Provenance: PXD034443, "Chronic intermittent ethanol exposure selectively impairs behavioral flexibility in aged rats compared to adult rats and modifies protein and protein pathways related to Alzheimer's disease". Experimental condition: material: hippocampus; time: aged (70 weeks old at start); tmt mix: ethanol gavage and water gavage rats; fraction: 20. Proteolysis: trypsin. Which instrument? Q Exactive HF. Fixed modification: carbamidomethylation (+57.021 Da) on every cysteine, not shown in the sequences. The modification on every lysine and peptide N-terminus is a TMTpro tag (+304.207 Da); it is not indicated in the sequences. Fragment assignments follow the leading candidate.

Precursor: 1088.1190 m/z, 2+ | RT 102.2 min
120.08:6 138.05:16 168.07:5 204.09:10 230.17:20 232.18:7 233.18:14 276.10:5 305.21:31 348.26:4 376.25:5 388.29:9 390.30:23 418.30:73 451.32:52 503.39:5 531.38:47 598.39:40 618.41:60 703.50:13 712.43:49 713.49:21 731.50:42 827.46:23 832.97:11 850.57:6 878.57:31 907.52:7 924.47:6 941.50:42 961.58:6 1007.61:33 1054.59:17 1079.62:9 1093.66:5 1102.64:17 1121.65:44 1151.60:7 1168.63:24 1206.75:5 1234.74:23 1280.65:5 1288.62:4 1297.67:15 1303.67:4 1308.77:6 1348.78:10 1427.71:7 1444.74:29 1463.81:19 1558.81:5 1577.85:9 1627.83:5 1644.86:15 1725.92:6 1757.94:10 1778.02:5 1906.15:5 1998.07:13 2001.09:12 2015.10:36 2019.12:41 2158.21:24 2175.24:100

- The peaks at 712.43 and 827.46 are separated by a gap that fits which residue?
  Gap of 115.03 observed, consistent with residue mass 115.03 for aspartate (D).

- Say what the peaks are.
  451.32 = y1; 598.39 = y2; 712.43 = y3; 827.46 = y4; 941.50 = y5; 1054.59 = y6; 1168.63 = y7; 1297.67 = y8; 1444.74 = y9; 1644.86 = y11; 1757.94 = y12; 418.30 = b1; 531.38 = b2; 618.41 = b3; 731.50 = b4; 878.57 = b5; 1007.61 = b6; 1121.65 = b7; 1234.74 = b8; 1348.78 = b9; 1463.81 = b10; 1577.85 = b11; 924.47 = y5-17; 1151.60 = y7-17; 1280.65 = y8-17; 1427.71 = y9-17; 1627.83 = y11-17; 713.49 = b4-18; 390.30 = a1; 503.39 = a2; 703.50 = a4; 850.57 = a5; 1093.66 = a7; 1206.75 = a8; 1079.62 = precursor-17^2+; 120.08 = Imm-F; 305.21 = whole tag

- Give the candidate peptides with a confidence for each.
  LLSIFENINDNFK 99%